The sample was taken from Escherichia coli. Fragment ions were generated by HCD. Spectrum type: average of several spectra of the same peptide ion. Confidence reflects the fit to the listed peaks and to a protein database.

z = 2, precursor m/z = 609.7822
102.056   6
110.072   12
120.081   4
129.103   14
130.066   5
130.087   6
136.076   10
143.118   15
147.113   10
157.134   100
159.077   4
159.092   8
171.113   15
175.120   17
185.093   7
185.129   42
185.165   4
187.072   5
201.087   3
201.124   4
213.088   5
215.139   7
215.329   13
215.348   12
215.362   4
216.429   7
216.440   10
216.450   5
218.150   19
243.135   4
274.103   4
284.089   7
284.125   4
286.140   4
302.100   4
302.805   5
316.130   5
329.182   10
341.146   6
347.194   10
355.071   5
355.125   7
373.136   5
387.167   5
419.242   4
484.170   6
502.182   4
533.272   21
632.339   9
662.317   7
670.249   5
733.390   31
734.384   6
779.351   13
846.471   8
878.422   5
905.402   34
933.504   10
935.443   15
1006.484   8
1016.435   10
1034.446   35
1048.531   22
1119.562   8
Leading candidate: DPAGVAC(+57.02)EPFR (90%)
PTMs: carbamidomethylation on C7; Calculated mass: 1217.5499 Da; Protein: Uncharacterized oxidoreductase YdfI (ydfI, P77260); Residues the ladder does not order: D1-P2, A6-E8, P9-F10
Peak identities: 175.120 -> y1, 935.443 -> y8, 779.351 -> y6, 1006.484 -> y9, 185.093 -> a2, 341.146 -> b4, 102.056 -> imm E, 213.088 -> b2, 878.422 -> y7, 284.125 -> b3, 419.242 -> y3, 120.081 -> imm F
Probable co-eluting peptide: ALEGDAEWEAK (2+), giving 147.113 -> y1, 185.129 -> b2, 218.150 -> y2, 347.194 -> y3, 533.272 -> y4, 662.317 -> y5, 905.402 -> y8, 1034.446 -> y9